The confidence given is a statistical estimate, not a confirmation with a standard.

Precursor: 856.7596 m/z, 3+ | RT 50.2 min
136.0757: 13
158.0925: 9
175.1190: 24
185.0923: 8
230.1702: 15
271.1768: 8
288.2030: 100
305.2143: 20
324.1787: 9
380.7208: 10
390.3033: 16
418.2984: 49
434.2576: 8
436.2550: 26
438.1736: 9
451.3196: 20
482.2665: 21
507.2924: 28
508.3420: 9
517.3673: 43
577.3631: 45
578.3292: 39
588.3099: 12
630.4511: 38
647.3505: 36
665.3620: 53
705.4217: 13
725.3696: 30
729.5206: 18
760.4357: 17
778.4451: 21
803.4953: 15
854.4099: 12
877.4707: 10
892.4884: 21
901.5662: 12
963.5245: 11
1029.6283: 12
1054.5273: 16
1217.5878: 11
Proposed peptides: {"[TMTpro]-MAASLNAGETTYSLEHANDLR": "high, 99%"}
Mods: a TMTpro tag on the N-terminus | Bond coverage: 14 of 20 | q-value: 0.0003 | Protein match: Rabenosyn, RAB effector (Rbsn, D3ZL11) | Taxon: Rattus norvegicus | Observed mass: 2567.257 Da
Marked peaks: 175.12 is y1, 288.20 is y2, 588.31 is y5, 725.37 is y6, 854.41 is y7, 1054.53 is y9, 1217.59 is y10, 436.26 is b1, 507.29 is b2, 578.33 is b3, 665.36 is b4, 778.45 is b5, 892.49 is b6, 963.52 is b7, 158.09 is y1-NH3, 271.18 is y2-NH3, 647.35 is b4-H2O, 760.44 is b5-H2O, 438.17 is int HAND, 136.08 is imm(Y), 305.21 is intact tag

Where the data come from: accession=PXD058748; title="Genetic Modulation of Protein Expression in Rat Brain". The sample originates from Rattus norvegicus. Sample conditions: material: whole brain. The peptides result from digestion with trypsin. These are HCD spectra acquired on Orbitrap Fusion.